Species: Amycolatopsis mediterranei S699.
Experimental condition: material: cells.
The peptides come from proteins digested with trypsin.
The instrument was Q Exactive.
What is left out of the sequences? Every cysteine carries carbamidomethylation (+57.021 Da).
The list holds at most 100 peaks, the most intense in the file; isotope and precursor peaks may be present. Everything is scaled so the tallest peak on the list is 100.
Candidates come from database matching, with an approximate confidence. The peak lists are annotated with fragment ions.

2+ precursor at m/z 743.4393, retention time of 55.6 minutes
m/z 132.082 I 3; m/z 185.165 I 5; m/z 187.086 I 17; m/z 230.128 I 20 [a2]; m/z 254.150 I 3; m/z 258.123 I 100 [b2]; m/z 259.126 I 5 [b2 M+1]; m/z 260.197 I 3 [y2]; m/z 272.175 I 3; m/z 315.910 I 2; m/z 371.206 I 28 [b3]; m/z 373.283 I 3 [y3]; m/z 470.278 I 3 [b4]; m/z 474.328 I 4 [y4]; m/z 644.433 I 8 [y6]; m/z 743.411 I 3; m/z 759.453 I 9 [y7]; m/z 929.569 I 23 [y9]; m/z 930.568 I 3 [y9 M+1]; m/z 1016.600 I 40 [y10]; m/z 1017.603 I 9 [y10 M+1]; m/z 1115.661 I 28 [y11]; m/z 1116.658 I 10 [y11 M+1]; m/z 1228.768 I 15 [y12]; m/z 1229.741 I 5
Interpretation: AWIVSGIDGLTLLK - 99%
Modifications: none | Chemical formula: C70H116N16O19 | Calculated mass: 1484.8603 Da | Precursor mass error: +2.5 ppm | Bonds covered: 9 of 13 | Protein's organism: Amycolatopsis mediterranei | Residues whose order the peaks leave open: A1-W2, G6-I7, G9-L10, L13-K14